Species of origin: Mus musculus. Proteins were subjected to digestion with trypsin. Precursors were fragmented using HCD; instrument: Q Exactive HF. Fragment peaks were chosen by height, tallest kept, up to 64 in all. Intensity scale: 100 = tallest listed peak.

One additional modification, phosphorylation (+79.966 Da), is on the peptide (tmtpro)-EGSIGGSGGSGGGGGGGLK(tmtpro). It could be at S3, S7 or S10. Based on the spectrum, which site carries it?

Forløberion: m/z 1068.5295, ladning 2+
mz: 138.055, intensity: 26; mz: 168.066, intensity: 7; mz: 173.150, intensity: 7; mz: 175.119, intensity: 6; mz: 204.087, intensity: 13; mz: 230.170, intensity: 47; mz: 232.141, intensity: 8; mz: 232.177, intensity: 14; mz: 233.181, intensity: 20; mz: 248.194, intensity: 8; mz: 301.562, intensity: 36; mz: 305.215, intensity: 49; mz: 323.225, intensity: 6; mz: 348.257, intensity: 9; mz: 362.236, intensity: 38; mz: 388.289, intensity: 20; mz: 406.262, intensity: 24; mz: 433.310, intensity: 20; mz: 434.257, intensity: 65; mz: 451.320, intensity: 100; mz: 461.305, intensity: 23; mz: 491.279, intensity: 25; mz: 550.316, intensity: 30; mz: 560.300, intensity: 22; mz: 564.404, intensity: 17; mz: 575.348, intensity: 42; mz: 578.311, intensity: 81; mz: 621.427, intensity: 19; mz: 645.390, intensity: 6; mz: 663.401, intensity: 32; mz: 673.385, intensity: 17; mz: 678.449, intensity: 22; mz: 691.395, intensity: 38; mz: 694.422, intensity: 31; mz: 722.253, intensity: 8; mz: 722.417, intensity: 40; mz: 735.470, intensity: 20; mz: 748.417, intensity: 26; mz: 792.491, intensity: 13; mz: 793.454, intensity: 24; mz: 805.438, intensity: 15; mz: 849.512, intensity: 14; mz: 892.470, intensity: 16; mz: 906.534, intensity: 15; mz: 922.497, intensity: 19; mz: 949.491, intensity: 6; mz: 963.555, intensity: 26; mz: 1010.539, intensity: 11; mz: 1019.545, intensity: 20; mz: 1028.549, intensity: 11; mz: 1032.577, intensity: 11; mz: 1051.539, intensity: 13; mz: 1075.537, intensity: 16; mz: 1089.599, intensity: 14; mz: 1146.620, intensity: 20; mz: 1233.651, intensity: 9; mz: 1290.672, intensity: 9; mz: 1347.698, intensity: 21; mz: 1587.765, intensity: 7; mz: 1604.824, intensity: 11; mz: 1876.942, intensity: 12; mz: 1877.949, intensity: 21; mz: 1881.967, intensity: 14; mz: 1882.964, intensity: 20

It sits on S10: (tmtpro)-EGSIGGSGGS(ph)GGGGGGGLK(tmtpro). b7 at 892.470 and b8 at 949.491: consistent with S10, not with S7. With the modification on S10 there is a fit to b3 at 578.311, b4 at 691.395 and b5 at 748.417; with it on S3 there is not.

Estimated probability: 0.99
Fragment matches: 451.320 is y1, 578.311 is b3, 434.257 is b1, 305.215 is tag ion, 691.395 is b4, 663.401 is a4, 550.316 is a3, 963.555 is y9, 748.417 is b5, 491.279 is b2, 406.262 is a1, 678.449 is y4, 560.300 is b3-H2O, 1347.698 is y15-H3PO4, 1019.545 is precursor-H3PO4^2, 1146.620 is y12-H3PO4, 735.470 is y5, 433.310 is y1-H2O, 621.427 is y3, 564.404 is y2, 673.385 is b4-H2O, 892.470 is b7, 1075.537 is b10-H3PO4, 805.438 is b6, 906.534 is y8, 849.512 is y7, 1089.599 is y11-H3PO4, 792.491 is y6, 1032.577 is y10-H3PO4, 1604.824 is y18-H3PO4, 1233.651 is y13-H3PO4, 1290.672 is y14-H3PO4, 1587.765 is b18-H3PO4, 949.491 is b8